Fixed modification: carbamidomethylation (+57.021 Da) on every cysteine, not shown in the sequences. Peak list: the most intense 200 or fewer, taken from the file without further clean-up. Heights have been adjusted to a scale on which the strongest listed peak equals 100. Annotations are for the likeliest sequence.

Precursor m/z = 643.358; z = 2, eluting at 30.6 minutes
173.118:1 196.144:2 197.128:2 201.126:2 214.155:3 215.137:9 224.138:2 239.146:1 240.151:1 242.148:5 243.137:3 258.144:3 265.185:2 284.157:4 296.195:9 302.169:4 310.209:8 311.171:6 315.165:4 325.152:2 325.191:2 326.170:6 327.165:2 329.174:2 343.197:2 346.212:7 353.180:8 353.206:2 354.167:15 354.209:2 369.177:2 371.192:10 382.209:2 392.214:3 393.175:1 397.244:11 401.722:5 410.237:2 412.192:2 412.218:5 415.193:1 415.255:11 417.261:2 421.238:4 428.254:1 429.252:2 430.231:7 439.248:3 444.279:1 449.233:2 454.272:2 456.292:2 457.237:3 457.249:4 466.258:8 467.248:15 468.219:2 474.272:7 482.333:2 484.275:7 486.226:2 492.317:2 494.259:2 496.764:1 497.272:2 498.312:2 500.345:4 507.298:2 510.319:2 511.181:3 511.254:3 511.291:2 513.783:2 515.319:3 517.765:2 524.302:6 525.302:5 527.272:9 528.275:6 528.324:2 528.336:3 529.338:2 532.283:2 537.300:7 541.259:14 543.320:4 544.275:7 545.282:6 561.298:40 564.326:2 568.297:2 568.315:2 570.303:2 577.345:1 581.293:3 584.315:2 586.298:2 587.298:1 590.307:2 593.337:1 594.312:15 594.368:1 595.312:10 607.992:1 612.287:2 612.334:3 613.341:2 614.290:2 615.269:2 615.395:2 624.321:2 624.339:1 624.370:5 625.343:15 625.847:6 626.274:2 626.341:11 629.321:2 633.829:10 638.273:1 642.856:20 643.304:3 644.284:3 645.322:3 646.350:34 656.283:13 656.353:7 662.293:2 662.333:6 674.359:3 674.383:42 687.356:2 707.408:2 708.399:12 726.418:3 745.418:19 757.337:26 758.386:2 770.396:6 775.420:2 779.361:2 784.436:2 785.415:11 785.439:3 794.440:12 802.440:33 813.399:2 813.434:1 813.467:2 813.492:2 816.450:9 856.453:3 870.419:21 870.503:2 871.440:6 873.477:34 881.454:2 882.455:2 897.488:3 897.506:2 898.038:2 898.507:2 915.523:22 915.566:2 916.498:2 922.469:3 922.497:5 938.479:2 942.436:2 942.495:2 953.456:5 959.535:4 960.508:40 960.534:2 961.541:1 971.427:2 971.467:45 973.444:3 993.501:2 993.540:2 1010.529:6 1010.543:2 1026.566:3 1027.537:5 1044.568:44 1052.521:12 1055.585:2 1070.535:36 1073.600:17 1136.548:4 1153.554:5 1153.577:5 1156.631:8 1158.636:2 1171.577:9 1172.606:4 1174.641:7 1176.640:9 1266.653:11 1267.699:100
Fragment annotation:
346.212,y3 +AQK
474.272,y4 +Q
561.298,y5 +S
674.383,y6 +L
802.440,y7 +Q
401.722,y7++
915.523,y8 +L
1044.568,y9 +E
242.148,b2 +QI
371.192,b3 +E
484.275,b4 +L
612.334,b5 +Q
258.144,y2-NH3
457.237,y4-NH3
544.275,y5-NH3
784.436,y7-H2O
785.415,y7-NH3
897.506,y8-H2O
1026.566,y9-H2O
1027.537,y9-NH3
513.783,y9-H2O++
224.138,b2-H2O
353.180,b3-H2O
354.167,b3-NH3
467.248,b4-NH3
707.408,b6-H2O
708.399,b6-NH3
794.440,b7-H2O
922.497,b8-H2O
993.540,b9-H2O
214.155,a2
343.197,a3
415.193,int. SQAQ
613.341,b5 isotope
898.507,y8-H2O isotope
Call: QIELQLSQAQK
Probability correct: 99%
Not ruled out: -
Formula: C55H96N16O19; Calculated mass: 1284.7038 Da; Explained intensity: 26%; Backbone bonds with an ion: 7 of 10; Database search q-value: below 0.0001; Residues whose order the peaks leave open: Q1-I2, A9-K11

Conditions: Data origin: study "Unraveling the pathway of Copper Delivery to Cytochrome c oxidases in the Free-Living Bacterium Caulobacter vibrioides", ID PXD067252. Biological source: Caulobacter vibrioides NA1000. enzyme=trypsin. Measured on timsTOF Pro.